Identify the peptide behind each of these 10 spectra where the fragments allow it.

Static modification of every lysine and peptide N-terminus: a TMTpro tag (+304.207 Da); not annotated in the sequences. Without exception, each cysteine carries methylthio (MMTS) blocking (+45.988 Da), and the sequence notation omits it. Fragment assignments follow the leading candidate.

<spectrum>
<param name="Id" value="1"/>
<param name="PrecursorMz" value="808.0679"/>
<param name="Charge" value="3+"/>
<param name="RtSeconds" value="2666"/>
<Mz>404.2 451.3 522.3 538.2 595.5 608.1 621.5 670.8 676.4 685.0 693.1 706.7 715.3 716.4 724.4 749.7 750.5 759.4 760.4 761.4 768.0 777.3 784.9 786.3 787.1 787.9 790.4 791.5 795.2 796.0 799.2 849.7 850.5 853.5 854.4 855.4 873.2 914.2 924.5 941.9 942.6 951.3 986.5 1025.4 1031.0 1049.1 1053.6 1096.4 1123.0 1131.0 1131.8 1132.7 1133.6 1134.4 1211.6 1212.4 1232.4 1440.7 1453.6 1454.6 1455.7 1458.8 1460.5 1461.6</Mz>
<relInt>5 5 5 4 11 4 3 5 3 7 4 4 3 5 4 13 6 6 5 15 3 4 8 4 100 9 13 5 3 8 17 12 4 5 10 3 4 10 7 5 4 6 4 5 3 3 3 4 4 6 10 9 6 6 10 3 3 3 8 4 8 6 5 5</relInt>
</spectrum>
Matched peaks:
m/z 595.5: y(3)
m/z 724.4: y(4)
m/z 853.5: y(5)
m/z 924.5: y(6)
m/z 1053.6: y(7)
m/z 685.0: b(9)^2
m/z 749.7: b(10)^2
m/z 784.9: b(11)^2
m/z 849.7: b(12)^2
m/z 914.2: b(13)^2
m/z 942.6: b(14)^2
Matches:
* GLHQQDCVHEAEEGSK at M+1 - 98%
Protein match: TBC1 domain family member 14 (TBC1D14, Q9P2M4)
Residues: 213-228

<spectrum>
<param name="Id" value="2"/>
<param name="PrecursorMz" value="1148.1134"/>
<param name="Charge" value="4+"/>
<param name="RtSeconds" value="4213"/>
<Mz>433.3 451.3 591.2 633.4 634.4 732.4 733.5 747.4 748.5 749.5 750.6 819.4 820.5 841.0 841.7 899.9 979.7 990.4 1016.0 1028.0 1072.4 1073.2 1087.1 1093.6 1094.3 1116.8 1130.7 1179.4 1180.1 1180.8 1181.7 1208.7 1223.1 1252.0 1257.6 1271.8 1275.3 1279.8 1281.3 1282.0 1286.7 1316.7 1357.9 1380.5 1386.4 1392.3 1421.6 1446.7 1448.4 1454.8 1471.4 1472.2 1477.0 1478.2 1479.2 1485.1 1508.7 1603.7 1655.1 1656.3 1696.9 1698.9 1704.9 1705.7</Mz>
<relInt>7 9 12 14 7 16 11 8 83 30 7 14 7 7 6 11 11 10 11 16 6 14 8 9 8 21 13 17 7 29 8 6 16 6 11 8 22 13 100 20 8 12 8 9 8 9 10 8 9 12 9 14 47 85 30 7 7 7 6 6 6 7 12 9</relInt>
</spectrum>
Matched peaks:
m/z 451.3: y(1)
m/z 748.5: y(4)
m/z 1180.8: y(5)
m/z 841.0: y(9)^2
m/z 1087.1: y(13)^2
m/z 1130.7: y(14)^2
m/z 1257.6: y(29)^3
m/z 1386.4: y(33)^3
m/z 633.4: b(3)
m/z 732.4: b(4)
m/z 819.4: b(5)
m/z 1421.6: b(11)
m/z 1508.7: b(12)
m/z 1016.0: b(17)^2
m/z 1073.2: b(18)^2
m/z 1116.8: b(19)^2
m/z 1208.7: b(21)^2
m/z 1316.7: b(23)^2
m/z 1454.8: b(25)^2
m/z 1704.9: b(29)^2
m/z 1281.3: b(30)^3
m/z 1477.0: y(8)-H2O
m/z 1279.8: y(6) or y(17)^2
m/z 749.5: y(4) 13C
m/z 820.5: b(5) 13C
m/z 1181.7: y(5) 13C
Matches:
* QSIVSPSSTTQ[Deamidated]SLGQSHNSPSSEFEWSQVKPSLK at M+1 - 35%
* QSIVSPSSTTQSLGQSHN[Deamidated]SPSSEFEWSQVKPSLK at M+1 - 30%
* QSIVSPSSTTQSLGQ[Deamidated]SHNSPSSEFEWSQVKPSLK at M+1 - 10%
* QSIVSPSSTTQSLGQSHNSPSSEFEWSQVKPSLK at M+2 - 5%
* another sequence or form - 20%
Either deamidation, or the instrument picked a heavier isotope.
Protein match: Ankyrin repeat domain-containing protein 50 (ANKRD50, Q9ULJ7)
Residues: 1230-1263

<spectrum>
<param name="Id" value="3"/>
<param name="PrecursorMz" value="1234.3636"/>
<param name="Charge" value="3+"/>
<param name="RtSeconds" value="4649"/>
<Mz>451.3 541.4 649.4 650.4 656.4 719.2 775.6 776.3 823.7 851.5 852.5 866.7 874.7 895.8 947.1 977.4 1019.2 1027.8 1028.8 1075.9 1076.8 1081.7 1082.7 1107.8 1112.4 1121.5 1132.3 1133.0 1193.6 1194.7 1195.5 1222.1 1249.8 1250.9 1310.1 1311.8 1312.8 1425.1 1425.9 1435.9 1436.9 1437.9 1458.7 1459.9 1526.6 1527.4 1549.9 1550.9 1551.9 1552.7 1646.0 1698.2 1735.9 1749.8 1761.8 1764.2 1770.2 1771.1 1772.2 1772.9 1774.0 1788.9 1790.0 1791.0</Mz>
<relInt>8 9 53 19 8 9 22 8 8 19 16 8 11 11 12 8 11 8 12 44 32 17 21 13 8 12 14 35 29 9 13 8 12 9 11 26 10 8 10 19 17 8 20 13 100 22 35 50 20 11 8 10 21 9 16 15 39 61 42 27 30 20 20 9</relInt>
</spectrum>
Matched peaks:
m/z 451.3: y(1)
m/z 649.4: y(3)
m/z 1081.7: y(4)
m/z 541.4: y(4)^2
m/z 1311.8: y(6)
m/z 656.4: y(6)^2
m/z 866.7: y(9)^2
m/z 1788.9: y(10)
m/z 1075.9: y(13)^2
m/z 1133.0: y(14)^2
m/z 1425.1: y(19)^2
m/z 851.5: b(2)
m/z 1249.8: b(6)
m/z 1435.9: b(7)
m/z 1549.9: b(8)
m/z 775.6: b(8)^2
m/z 874.7: b(10)^2
m/z 1121.5: b(14)^2
m/z 1310.1: b(17)^2
m/z 947.1: b(11)-H2O^2
m/z 1019.2: b(13)-H2O^2
m/z 823.7: a(2)
m/z 650.4: y(3) 13C
m/z 1250.9: b(6) 13C
m/z 1312.8: y(6) 13C
m/z 1436.9: b(7) 13C
m/z 1790.0: y(10) 13C
Matches:
* NKPTSLWNPTYGSWFTEKPTK at M+2 - 95%
* NKPTSLWN[Deamidated]PTYGSWFTEKPTK at M+1 - 5%
Either deamidation, or the instrument picked a heavier isotope.
Protein match: ALK tyrosine kinase receptor (ALK, Q9UM73)
Residues: 1497-1517

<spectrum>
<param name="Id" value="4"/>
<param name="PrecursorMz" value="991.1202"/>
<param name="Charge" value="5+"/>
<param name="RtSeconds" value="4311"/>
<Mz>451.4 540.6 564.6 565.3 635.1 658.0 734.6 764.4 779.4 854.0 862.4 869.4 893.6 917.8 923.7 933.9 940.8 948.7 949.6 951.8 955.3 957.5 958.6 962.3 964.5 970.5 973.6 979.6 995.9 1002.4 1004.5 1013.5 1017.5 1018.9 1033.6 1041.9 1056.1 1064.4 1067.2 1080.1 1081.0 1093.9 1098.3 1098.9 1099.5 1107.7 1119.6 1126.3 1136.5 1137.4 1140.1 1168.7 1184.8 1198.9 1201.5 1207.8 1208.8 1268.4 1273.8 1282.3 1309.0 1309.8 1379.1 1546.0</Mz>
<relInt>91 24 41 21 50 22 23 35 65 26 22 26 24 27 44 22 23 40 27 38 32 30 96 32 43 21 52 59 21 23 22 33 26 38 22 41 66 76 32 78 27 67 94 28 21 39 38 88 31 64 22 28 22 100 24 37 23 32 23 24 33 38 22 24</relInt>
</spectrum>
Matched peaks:
m/z 451.4: y(1)
m/z 564.6: y(2)
m/z 893.6: y(5)
m/z 1107.7: y(7)
m/z 1309.0: y(20)^2
m/z 1017.5: y(21)^3
m/z 964.5: b(7)
m/z 1099.5: b(24)^3
m/z 1137.4: b(25)^3
m/z 1033.6: b(8)-H2O
m/z 764.4: y(4) or b(5)
Matches:
* TGLSTVTSSFYSHTEKPN[Deamidated]ISYQQELPDSHLTEEALK - 35%
* TGLSTVTSSFYSHTEKPNISYQ[Deamidated]QELPDSHLTEEALK - 25%
* TGLSTVTSSFYSHTEKPNISYQQ[Deamidated]ELPDSHLTEEALK - 10%
* TGLSTVTSSFYSHTEKPNISYQQELPDSHLTEEALK at M+1 - 5%
* another sequence or form - 25%

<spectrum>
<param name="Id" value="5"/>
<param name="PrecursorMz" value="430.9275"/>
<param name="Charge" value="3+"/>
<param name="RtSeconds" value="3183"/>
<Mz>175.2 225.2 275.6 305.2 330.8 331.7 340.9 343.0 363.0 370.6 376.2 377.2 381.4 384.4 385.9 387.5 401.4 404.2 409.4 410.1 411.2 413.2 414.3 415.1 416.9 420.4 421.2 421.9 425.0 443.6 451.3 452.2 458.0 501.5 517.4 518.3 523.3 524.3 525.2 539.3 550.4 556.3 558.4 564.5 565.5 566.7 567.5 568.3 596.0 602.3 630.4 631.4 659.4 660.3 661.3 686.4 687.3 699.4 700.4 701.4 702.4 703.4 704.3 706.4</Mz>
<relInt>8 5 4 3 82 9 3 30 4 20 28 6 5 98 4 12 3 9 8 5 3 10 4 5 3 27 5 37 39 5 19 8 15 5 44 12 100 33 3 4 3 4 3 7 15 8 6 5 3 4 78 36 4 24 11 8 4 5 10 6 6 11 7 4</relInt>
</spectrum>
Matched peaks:
m/z 376.2: y(3)
m/z 523.3: y(4)
m/z 660.3: y(5)
m/z 330.8: y(5)^2
m/z 387.5: y(6)^2
m/z 404.2: b(1)
m/z 517.4: b(2)
m/z 630.4: b(3)
m/z 384.4: b(4)^2
m/z 458.0: b(5)^2
m/z 558.4: b(7)^2
m/z 425.0: precursor-H2O^3
m/z 377.2: y(3) 13C
m/z 518.3: b(2) 13C
m/z 524.3: y(4) 13C
m/z 631.4: b(3) 13C
m/z 661.3: y(5) 13C
Matches:
* VLIHFSNR at M+1 - 99%
Protein match: PH and SEC7 domain-containing protein 3 (PSD3, Q9NYI0)
Residues: 655-662

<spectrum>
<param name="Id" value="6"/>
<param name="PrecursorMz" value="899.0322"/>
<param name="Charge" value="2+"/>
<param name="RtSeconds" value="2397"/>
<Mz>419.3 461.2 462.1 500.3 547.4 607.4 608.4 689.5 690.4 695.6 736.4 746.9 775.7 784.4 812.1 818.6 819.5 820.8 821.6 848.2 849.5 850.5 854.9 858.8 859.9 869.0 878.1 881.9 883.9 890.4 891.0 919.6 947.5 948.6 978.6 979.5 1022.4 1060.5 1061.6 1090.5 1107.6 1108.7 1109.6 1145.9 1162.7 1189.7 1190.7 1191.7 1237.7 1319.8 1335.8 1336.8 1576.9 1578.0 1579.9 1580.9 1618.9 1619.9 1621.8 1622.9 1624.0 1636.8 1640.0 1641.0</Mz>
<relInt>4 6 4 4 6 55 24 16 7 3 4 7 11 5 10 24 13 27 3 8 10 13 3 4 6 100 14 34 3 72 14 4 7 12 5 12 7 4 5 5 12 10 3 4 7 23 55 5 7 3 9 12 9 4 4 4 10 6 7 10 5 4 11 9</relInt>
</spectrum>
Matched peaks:
m/z 607.4: y(2)
m/z 736.4: y(3)
m/z 849.5: y(4)
m/z 978.6: y(5)
m/z 1107.6: y(6)
m/z 1335.8: y(8)
m/z 461.2: b(1)
m/z 689.5: b(3)
m/z 818.6: b(4)
m/z 947.5: b(5)
m/z 1060.5: b(6)
m/z 1189.7: b(7)
m/z 1621.8: b(8)
m/z 1090.5: y(6)-NH3
m/z 919.6: a(5)
m/z 890.4: precursor-NH3^2
m/z 608.4: y(2) 13C
m/z 690.4: b(3) 13C
m/z 819.5: b(4) 13C
m/z 1108.7: y(6) 13C
Matches:
* RVEEELEKR at M+1 - 99%
Protein match: Arginine and glutamate-rich protein 1 (ARGLU1, Q9NWB6)
Residues: 141-149

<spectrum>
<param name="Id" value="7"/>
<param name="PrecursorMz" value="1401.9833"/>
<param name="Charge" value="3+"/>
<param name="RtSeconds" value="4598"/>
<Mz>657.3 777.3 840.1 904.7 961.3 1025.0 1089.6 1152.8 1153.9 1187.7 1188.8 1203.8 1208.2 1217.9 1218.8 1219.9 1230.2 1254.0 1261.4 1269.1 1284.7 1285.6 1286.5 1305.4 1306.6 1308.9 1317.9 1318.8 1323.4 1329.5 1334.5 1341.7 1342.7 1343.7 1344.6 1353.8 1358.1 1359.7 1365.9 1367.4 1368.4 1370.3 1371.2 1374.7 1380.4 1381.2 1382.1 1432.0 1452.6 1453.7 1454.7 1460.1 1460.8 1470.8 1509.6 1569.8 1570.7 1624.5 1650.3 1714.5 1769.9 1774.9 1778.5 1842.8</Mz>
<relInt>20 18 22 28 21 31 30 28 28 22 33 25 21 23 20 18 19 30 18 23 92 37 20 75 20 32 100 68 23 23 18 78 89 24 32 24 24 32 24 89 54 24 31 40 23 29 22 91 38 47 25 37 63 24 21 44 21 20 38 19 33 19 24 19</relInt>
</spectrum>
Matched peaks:
m/z 777.3: y(7)
m/z 961.3: y(9)
m/z 1187.7: y(11)
m/z 1284.7: y(12)
m/z 1341.7: y(13)
m/z 840.1: b(11)^2
m/z 904.7: b(12)^2
m/z 1153.9: b(16)^2
m/z 1217.9: b(17)^2
m/z 1317.9: b(19)^2
m/z 1367.4: b(20)^2
m/z 1432.0: b(21)^2
m/z 1460.1: b(22)^2
m/z 1778.5: b(28)^2
m/z 1842.8: b(29)^2
m/z 1089.6: b(15)^2 or b(6)-NH3
m/z 1254.0: b(18)^2 or y(23)-H2O^2
m/z 1285.6: y(12) 13C
Matches:
* RQ[Deamidated]EEEEAEGWEELEQQEAEVQGPPEALEETGEGR at M+1 - 40%
* RQEEEEAEGWEELEQQEAEVQ[Deamidated]GPPEALEETGEGR at M+1 - 30%
* RQEEEEAEGWEELEQ[Deamidated]QEAEVQGPPEALEETGEGR at M+1 - 10%
* RQEEEEAEGWEELEQQEAEVQGPPEALEETGEGR at M+2 - 5%
* another sequence or form - 15%
Either deamidation, or the instrument picked a heavier isotope.
Protein match: Capping protein-inhibiting regulator of actin dynamics (CRACD, Q6ZU35)
Residues: 360-393

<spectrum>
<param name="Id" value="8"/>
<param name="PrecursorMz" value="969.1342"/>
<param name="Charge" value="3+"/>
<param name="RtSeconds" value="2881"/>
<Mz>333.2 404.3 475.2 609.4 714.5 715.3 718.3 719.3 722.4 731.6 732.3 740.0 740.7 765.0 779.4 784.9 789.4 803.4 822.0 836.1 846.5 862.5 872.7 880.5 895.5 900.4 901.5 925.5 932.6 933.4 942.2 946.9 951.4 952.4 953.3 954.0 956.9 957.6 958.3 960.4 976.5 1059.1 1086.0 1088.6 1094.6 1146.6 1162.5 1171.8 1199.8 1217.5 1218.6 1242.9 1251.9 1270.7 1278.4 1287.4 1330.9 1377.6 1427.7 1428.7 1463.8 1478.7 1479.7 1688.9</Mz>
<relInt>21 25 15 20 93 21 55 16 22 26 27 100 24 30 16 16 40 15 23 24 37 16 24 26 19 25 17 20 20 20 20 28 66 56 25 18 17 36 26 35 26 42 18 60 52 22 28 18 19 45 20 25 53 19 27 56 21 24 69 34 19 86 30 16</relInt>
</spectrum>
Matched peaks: none
Matches: unidentified

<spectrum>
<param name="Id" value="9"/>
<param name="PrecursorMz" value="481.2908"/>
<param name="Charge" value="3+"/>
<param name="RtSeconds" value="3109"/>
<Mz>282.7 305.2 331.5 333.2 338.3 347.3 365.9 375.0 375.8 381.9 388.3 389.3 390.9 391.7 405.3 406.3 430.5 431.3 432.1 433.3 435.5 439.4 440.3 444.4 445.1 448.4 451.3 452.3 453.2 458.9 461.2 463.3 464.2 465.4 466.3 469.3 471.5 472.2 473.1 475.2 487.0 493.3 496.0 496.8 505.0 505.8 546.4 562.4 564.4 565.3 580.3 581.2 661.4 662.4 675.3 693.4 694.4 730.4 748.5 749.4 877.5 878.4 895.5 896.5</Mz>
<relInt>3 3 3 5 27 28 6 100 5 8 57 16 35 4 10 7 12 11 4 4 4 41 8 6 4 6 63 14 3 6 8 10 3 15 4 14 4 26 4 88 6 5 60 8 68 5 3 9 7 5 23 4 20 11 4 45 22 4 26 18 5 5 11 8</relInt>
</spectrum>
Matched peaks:
m/z 451.3: y(1)
m/z 564.4: y(2)
m/z 390.9: y(4)^2
m/z 505.0: y(6)^2
m/z 562.4: b(2)
m/z 661.4: b(3)
m/z 877.5: b(5)
m/z 439.4: b(5)^2
m/z 496.0: b(6)^2
m/z 546.4: y(2)-H2O
m/z 381.9: y(4)-H2O^2
m/z 430.5: b(5)-H2O^2
m/z 405.3: a(1)
m/z 475.2: precursor-H2O^3
m/z 452.3: y(1) 13C
m/z 662.4: b(3) 13C
Matches:
* QEVDTLK at M+1 - 95%
Protein match: Sorting nexin-29 (SNX29, Q8TEQ0)
Residues: 507-513

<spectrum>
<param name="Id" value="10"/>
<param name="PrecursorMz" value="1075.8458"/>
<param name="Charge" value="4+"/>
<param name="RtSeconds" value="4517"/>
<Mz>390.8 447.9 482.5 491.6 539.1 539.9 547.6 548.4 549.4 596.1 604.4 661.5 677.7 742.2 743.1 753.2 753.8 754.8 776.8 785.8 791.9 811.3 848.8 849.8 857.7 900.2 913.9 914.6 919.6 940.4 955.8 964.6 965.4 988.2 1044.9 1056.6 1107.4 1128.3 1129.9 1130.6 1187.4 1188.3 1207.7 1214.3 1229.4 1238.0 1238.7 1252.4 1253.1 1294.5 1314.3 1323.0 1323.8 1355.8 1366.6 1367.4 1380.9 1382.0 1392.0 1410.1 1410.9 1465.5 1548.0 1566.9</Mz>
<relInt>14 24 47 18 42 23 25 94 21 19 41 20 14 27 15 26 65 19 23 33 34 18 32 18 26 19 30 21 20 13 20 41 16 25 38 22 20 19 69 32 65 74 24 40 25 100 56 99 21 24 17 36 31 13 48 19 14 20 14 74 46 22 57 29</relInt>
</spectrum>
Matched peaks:
m/z 548.4: y(2)
m/z 661.5: y(3)
m/z 919.6: y(5)
m/z 1056.6: y(6)
m/z 988.2: y(11)^2
m/z 1129.9: y(14)^2
m/z 1187.4: y(15)^2
m/z 791.9: y(15)^3
m/z 1238.0: y(16)^2
m/z 1294.5: y(17)^2
m/z 1323.0: y(18)^2
m/z 1366.6: y(19)^2
m/z 1410.1: y(20)^2
m/z 940.4: y(20)^3
m/z 390.8: b(5)^2
m/z 447.9: b(6)^2
m/z 491.6: b(7)^2
m/z 1207.7: b(9)
m/z 604.4: b(9)^2
m/z 742.2: b(11)^2
m/z 857.7: b(14)^2
m/z 913.9: b(15)^2
m/z 964.6: b(16)^2
m/z 1128.3: b(26)^3
m/z 1214.3: b(28)^3
m/z 955.8: b(16)-H2O^2
m/z 1044.9: b(24)^3 or y(12)^2
m/z 1107.4: b(19)^2 or y(24)^3
m/z 549.4: y(2) 13C
Matches:
* GPHLANSILFQSSGLTN[Deamidated]GIIEEKDIHEELPK - 85%
* another sequence or form - 15%
Precursor mass error: -0.7 ppm
Protein match: Guanine nucleotide-binding protein-like 3 (GNL3, Q9BVP2)
Residues: 445-475

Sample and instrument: Biological source: Homo sapiens. Conditions of this sample: strain: neuroblastoma cell line expressing inducible ALK-BirA*; material: cells; extract: streptavidin pull-down of biotinylated proteins. Proteins were digested with trypsin. The instrument in this experiment was Orbitrap Fusion Lumos; ions were fragmented by CID. Fragment m/z values are accurate only to about 0.5.